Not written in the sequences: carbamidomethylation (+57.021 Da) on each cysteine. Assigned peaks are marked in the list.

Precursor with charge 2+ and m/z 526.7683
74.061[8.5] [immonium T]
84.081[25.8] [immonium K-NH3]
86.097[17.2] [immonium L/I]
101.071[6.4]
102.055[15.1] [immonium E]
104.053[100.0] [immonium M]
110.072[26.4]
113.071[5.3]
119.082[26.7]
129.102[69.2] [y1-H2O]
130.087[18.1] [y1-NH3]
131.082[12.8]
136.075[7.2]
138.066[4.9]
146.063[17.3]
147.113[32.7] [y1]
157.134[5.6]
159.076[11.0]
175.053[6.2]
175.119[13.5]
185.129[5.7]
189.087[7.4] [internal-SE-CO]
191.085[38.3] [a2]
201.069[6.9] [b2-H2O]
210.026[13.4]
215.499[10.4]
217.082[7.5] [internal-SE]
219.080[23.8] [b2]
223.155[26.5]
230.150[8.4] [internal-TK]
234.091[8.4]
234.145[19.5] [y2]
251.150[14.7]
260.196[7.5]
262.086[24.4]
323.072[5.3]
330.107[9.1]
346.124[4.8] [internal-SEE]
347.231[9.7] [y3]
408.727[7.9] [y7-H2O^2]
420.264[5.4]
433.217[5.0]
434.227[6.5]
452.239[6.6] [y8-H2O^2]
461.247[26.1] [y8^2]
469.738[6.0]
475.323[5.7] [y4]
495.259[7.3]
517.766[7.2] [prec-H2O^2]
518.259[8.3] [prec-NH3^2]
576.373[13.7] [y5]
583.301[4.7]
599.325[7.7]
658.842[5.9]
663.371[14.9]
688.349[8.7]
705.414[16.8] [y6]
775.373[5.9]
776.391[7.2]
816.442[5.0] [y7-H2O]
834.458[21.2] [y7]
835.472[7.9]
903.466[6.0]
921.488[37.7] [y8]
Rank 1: MSEETKLSK 99%
Mods: none | Chemical formula: C43H77N11O17S | Mass error: +0.1 ppm | Intensity explained: 61% | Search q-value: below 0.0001

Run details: Sample from Ectocarpus siliculosus. Protease used: trypsin. For these measurements the instrument was Q Exactive HF-X and fragmentation was done by HCD.